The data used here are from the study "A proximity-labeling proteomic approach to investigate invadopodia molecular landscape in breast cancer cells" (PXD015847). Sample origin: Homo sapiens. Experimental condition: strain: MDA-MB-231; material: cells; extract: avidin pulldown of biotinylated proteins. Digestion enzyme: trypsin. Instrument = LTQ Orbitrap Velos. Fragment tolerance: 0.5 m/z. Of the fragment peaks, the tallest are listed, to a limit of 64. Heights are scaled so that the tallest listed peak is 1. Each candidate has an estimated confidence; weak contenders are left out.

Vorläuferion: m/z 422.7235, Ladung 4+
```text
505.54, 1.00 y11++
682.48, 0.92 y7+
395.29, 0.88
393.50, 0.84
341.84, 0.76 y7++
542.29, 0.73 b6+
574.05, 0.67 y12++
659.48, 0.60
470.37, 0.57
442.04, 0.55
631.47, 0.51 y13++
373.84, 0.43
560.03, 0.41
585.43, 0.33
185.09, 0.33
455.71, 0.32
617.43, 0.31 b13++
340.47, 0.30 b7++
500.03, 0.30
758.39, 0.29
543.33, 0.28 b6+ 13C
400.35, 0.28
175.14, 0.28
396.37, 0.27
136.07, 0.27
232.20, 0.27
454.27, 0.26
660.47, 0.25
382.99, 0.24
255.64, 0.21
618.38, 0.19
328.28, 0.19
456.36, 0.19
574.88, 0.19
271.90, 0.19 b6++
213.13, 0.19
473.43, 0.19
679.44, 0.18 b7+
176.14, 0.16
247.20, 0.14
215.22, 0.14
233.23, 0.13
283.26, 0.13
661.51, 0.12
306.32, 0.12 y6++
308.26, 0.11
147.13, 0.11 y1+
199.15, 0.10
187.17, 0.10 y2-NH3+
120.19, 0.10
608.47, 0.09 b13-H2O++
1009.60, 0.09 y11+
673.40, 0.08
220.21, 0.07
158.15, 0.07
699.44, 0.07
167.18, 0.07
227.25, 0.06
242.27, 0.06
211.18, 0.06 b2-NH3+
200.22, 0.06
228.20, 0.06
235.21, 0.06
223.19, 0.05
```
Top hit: ARAAGDHGQAAARPGPGK
Match confidence: 99%
Mods: none
Chemical formula: C69H114N28O22
Monoisotopic mass: 1686.8662 Da
Precursor mass error: -0.8 ppm
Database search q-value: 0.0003
Observed mass: 1686.865 Da
Residues whose order the peaks leave open: A1-G5, G8-A11, P14-G17